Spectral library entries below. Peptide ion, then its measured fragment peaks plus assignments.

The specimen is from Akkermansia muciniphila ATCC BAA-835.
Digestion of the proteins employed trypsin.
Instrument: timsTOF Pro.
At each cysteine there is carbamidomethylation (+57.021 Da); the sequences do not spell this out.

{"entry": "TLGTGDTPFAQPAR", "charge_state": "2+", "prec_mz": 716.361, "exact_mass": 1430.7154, "x": [225.101, 341.181, 343.208, 373.206, 432.169, 441.238, 469.237, 471.263, 483.291, 511.288, 527.242, 542.304, 545.256, 582.323, 628.291, 646.299, 689.369, 707.385, 710.379, 725.391, 786.422, 796.428, 853.448, 887.471, 924.485, 1002.494, 1059.517, 1160.562, 1193.624, 1199.575, 1207.706, 1217.589, 1306.703, 1330.669, 1369.678, 1395.702, 1413.708, 1431.718, 1431.789, 1433.774], "int": [100, 57, 258, 70, 62, 68, 56, 89, 53, 100, 58, 266, 89, 62, 124, 152, 82, 57, 84, 221, 691, 52, 166, 219, 138, 83, 187, 106, 712, 130, 379, 475, 60, 80, 57, 106, 379, 979, 999, 423], "label": ["", "", "y3", "b4", "", "", "", "y4", "", "", "b6-H2O", "y5", "b6", "", "b7-H2O", "b7", "y6", "", "", "", "y7", "", "", "y8", "", "y9", "y10", "y11", "", "y12-H2O", "", "y12", "", "y13", "", "", "", "precursor", "", ""]}
Confidence: 99%

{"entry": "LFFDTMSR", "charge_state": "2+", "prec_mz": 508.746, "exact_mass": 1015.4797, "x": [233.165, 261.160, 263.102, 267.153, 346.139, 364.147, 376.164, 393.191, 410.170, 477.217, 494.236, 579.288, 591.251, 592.238, 609.263, 630.376, 664.397, 692.370, 738.325, 739.307, 756.309, 756.332, 791.440, 903.400], "int": [98, 39, 21, 10, 11, 19, 17, 26, 17, 10, 214, 30, 32, 14, 362, 10, 13, 22, 24, 25, 27, 999, 14, 184], "label": ["a2", "b2", "int(FD)", "", "int(FDT-H2O)", "int(FDT)", "y3-NH3", "y3", "int(FFD)", "y4-NH3", "y4", "", "y5-H2O", "y5-NH3", "y5", "", "", "", "y6-H2O", "y6-NH3", "", "y6", "", "y7"]}
Confidence: 99%

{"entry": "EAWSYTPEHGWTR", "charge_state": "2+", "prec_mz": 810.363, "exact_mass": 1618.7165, "x": [387.171, 456.186, 474.195, 519.270, 552.227, 591.248, 617.283, 619.250, 656.324, 693.280, 720.294, 738.305, 882.419, 983.463, 1146.529, 1233.559, 1401.611, 1419.639, 1490.681, 1601.708, 1619.553, 1619.717, 1620.807, 1623.735], "int": [14, 16, 15, 23, 12, 13, 26, 26, 17, 12, 15, 29, 111, 29, 10, 23, 10, 97, 26, 124, 14, 999, 12, 35], "label": ["", "b4-H2O", "b4", "y4", "", "", "y10++", "b5-H2O", "y5", "", "b6-H2O", "b6", "y7", "y8", "y9", "y10", "", "y11", "y12", "", "", "precursor", "", ""]}
Confidence: 99%